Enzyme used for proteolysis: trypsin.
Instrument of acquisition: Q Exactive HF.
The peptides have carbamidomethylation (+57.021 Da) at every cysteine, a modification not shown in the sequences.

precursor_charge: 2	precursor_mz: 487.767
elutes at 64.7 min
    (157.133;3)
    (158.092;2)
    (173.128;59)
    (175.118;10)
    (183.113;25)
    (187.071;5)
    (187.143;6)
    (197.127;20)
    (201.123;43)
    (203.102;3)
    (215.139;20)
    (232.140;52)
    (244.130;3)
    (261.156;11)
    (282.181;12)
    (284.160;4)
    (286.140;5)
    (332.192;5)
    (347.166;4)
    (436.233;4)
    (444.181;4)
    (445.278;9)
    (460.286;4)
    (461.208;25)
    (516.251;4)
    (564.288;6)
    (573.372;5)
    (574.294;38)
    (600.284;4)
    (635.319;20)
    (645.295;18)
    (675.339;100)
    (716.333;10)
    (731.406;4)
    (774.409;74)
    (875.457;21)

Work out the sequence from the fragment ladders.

A neutral mass of 973.519 Da follows from the precursor at m/z 487.767 with charge 2+.

y series read C-terminus first; origin at water plus a proton (19.018):
y1 175.118: +156.100 = R
y2 232.140: +57.022 = G
y3 347.166: +115.026 = D
y4 461.208: +114.042 = N
y5 574.294: +113.086 = L/I
y6 675.339: +101.045 = T
y7 774.409: +99.070 = V
y8 875.457: +101.048 = T
From: last y ion; to: whole peptide (MH+); difference: 99.07 = V

VTVTLNDGR is the matched peptide, and its calculated mass is 973.519 Da. The ladders do not distinguish L from I.

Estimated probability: 99%
Peak identities: 175.118 y1, 232.140 y2, 347.166 y3, 461.208 y4, 574.294 y5, 675.339 y6, 774.409 y7, 875.457 y8, 201.123 b2, 158.092 y1-NH3, 444.181 y4-NH3, 183.113 b2-H2O, 282.181 b3-H2O, 173.128 a2, 187.143 int. TL-CO, 197.127 int. TL-H2O, 215.139 int. TL